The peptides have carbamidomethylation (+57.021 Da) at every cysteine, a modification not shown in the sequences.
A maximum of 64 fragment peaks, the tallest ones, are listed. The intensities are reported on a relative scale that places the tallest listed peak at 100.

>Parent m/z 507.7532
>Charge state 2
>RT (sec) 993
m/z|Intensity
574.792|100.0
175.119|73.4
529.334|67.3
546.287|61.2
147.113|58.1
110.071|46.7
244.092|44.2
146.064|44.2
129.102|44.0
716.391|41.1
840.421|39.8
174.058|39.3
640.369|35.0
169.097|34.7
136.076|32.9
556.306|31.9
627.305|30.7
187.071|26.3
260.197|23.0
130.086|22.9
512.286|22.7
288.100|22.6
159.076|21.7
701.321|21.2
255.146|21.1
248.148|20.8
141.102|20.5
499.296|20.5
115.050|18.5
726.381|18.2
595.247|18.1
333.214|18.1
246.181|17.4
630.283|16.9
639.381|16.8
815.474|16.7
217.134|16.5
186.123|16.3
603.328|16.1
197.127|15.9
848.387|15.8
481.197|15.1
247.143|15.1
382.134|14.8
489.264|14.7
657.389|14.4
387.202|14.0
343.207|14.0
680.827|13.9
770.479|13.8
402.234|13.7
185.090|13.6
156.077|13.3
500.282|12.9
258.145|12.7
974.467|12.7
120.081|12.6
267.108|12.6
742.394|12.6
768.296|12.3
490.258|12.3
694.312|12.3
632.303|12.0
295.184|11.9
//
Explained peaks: y1 (147.113), y4 (402.234), y5 (499.296), y6 (556.306), y7 (742.394), b2 (159.076), y1-H2O (129.102), y1-NH3 (130.086)
Possible sequences:
1. GTNWGPPASK: 90%
Modified residues: none
Mass error: -1.2 ppm
Explained intensity: 14%
Bond coverage: 6 of 9
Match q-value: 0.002
Neutral mass: 1013.492 Da
Probably mixed in: GGEIQPVSVK, charge 2, m/z 507.29; its peaks: b2 (115.050), b3 (244.092), y2 (246.181), y3 (333.214), y5 (529.334), y6 (657.389), y7 (770.479)

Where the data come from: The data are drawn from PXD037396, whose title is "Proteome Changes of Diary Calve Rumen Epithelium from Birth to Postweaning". This one is from Bos taurus. Experimental condition: strain: Holstein; material: rumen epithelium. For digestion, trypsin was used. Mass spectrometer: Q Exactive HF. Fragmentation method: HCD.